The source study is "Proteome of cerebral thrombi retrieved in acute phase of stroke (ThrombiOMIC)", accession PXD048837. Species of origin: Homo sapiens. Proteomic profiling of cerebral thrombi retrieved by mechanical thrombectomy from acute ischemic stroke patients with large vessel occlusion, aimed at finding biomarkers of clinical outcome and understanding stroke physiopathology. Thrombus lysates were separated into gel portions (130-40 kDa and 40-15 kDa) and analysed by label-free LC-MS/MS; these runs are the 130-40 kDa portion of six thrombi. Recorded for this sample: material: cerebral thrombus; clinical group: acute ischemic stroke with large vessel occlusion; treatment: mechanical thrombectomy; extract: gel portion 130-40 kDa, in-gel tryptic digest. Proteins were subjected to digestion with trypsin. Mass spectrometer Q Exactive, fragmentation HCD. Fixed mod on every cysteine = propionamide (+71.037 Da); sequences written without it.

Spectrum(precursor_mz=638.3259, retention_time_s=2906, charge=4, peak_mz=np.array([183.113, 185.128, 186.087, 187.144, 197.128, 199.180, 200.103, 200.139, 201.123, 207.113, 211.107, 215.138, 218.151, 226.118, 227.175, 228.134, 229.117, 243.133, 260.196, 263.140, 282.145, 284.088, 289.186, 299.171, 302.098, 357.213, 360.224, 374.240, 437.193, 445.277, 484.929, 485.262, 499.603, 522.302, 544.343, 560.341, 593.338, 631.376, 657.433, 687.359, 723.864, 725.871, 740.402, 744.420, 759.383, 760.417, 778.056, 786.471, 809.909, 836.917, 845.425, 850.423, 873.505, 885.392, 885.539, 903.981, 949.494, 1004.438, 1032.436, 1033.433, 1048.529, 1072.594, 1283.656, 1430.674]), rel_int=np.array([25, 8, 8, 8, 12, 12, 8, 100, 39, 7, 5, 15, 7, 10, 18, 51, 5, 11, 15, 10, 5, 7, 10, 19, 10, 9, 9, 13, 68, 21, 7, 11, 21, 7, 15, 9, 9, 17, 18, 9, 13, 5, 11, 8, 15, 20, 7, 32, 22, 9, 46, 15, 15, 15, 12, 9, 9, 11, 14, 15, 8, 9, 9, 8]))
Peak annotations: 218.151: y2, 289.186: y3, 360.224: y4, 560.341: y6, 631.376: y7, 760.417: y8, 873.505: y9, 1072.594: y11, 593.338: y12++, 725.871: y14++, 903.981: y17++, 201.123: b2, 200.139: y2-H2O, 183.113: b2-H2O
Plausible peptides:
1. SLEGDLEDLKDQIAQLEASLAAAK and a sodium ion in place of a proton (+21.982 Da), position not fixed by the fragments: 90%
Source protein: Lamin-B1 (LMNB1, P20700)
Protein positions: 158-181
Protein's organism: Homo sapiens
Precursor neutral mass: 2549.274 Da